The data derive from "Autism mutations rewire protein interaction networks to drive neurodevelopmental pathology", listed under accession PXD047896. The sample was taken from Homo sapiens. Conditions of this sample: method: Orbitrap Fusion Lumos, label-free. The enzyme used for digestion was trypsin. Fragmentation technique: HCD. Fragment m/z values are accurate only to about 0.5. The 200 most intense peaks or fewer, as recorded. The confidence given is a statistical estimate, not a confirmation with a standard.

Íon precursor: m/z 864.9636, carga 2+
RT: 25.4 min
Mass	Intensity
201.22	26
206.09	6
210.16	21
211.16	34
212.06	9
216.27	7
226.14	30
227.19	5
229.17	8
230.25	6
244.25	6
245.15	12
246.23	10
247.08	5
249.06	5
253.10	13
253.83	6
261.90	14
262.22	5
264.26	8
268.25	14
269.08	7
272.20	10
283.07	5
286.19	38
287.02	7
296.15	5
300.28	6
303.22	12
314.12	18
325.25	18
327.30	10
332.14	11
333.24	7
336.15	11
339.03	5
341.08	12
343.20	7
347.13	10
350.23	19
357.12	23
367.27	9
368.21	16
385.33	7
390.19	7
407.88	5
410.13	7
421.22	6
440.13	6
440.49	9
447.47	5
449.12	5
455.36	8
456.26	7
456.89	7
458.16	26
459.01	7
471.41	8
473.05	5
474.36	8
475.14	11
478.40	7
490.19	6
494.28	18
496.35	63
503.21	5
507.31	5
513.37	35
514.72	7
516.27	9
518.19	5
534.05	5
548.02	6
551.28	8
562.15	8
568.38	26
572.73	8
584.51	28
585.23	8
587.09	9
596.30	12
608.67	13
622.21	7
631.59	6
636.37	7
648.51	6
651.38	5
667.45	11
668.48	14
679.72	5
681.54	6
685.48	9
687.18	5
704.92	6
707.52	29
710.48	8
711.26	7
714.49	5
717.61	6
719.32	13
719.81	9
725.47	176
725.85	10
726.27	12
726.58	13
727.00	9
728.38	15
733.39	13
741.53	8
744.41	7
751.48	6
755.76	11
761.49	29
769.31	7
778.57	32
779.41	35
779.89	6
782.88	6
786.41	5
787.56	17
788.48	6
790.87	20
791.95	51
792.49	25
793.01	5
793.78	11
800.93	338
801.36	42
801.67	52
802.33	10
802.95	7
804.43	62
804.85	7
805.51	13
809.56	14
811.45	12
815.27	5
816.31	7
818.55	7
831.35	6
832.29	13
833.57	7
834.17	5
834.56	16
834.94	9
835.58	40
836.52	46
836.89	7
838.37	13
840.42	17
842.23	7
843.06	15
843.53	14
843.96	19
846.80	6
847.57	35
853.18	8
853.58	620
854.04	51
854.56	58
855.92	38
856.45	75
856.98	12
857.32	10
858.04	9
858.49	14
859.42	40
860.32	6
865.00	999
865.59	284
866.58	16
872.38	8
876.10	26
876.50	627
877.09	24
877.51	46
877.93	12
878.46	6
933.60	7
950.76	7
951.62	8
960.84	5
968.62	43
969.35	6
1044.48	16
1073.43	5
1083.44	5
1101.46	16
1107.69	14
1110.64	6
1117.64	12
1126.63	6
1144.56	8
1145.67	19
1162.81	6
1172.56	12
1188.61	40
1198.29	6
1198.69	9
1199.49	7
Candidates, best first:
1. MPQTFRDPATAPLRK [firm, 99%]
Modified residues: none | Calculated mass: 1727.9141 Da | Error: -0.8 ppm | Explained intensity: 33% | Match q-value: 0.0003 | Source protein: Dual specificity tyrosine-phosphorylation-regulated kinase 1A (DYRK1A, Q13627) | Species: Homo sapiens | Neutral mass: 1727.913 Da | Stretches of unproven order: M1-Q3, F5-R6, P8-A9, P12-R14
Annotated peaks:
201.22  a2+
211.16  b2-H2O+
286.19  y2-NH3+
357.12  b3+
458.16  b4+
459.01  b4+ 13C
496.35  y4-NH3+
513.37  y4+
584.51  y5+
668.48  y6-NH3+
733.39  a6+
761.49  b6+
791.95  b14++
835.58  y8-H2O+
836.52  y8-NH3+
853.58  y8+
858.49  b7-H2O+
859.42  b7-NH3+
860.32  b7-NH3+ 13C
876.50  b7+
968.62  y9+
1044.48  b9+
1107.69  y10-NH3+
1145.67  b10+